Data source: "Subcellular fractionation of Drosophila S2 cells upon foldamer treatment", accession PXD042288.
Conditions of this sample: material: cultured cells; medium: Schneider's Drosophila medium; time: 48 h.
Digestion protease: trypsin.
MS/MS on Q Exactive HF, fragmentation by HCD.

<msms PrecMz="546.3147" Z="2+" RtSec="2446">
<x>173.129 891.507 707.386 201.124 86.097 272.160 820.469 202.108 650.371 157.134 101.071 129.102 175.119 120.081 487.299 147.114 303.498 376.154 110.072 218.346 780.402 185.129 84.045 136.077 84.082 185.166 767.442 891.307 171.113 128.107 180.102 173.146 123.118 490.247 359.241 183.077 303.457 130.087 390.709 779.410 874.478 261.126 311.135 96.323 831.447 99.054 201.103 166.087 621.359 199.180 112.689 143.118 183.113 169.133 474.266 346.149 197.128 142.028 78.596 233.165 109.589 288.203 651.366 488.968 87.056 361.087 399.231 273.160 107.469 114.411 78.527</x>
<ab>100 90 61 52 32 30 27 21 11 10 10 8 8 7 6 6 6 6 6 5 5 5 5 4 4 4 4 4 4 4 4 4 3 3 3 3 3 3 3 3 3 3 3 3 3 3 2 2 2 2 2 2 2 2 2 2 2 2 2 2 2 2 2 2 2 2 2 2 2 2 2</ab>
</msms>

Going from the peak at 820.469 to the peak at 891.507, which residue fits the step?
The residue mass of alanine (A) is 71.037, which matches the gap of 71.038.

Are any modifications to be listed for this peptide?
The answer is no.

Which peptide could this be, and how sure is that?
  TVALGYQAIR (99%)

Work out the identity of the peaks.
ion	m/z
y1	175.119
y2	288.203
y3	359.241
y4	487.299
y6	707.386
y7	820.469
y8	891.507
b2	201.124
b3	272.160
y8-17	874.478
b2-18	183.113
a2	173.129
int VA-28	143.118
int AL-28	157.134
int VA	171.113
int AL	185.129
imm Q-17	84.045
imm L/I	86.097
imm Q	101.071
imm Y	136.077